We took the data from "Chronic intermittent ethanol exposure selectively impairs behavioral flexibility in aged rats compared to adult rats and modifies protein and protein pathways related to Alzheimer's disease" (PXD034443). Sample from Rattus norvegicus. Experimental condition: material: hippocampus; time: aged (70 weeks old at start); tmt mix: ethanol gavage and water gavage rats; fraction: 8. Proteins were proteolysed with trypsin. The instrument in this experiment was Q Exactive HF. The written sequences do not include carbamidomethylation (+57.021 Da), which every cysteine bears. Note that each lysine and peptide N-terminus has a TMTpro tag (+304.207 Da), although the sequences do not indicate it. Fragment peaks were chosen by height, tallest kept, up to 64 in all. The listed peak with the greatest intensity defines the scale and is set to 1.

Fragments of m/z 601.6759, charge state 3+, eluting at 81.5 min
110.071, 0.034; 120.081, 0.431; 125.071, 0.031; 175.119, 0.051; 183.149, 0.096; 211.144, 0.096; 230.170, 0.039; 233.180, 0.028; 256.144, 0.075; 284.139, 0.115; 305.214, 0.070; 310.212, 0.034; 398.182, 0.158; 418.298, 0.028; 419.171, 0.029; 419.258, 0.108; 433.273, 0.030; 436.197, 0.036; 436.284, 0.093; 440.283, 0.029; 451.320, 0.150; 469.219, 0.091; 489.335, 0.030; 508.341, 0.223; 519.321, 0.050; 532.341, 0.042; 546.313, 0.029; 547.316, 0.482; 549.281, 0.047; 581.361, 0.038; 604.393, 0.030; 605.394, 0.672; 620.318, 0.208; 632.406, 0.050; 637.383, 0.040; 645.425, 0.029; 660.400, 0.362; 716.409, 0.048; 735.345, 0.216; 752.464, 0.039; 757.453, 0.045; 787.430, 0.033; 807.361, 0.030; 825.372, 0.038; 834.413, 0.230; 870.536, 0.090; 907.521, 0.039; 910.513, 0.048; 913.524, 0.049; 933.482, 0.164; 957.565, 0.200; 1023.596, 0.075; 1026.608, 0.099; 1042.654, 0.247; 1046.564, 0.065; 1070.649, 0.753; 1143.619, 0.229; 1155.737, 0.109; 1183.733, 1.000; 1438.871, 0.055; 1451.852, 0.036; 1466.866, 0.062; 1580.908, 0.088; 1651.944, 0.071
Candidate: NQLPLVVDAICTR
Confidence: 99%
Molecular formula: C72[13C]7H136N20[15N]2O23S
Calculated mass: 1802.0045 Da
Share of listed intensity explained: 31%
Order not fixed by the main ion series: C11-T12
Labelled peaks: 175.119 is y1, 436.197 is y3, 549.281 is y4, 620.318 is y5, 735.345 is y6, 834.413 is y7, 933.482 is y8, 1046.564 is y9, 1143.619 is y10, 419.258 is b1, 547.316 is b2, 660.400 is b3, 757.453 is b4, 870.536 is b5, 419.171 is y3-NH3, 519.321 is a2, 632.406 is a3, 310.212 is internal-PLV, 305.214 is whole tag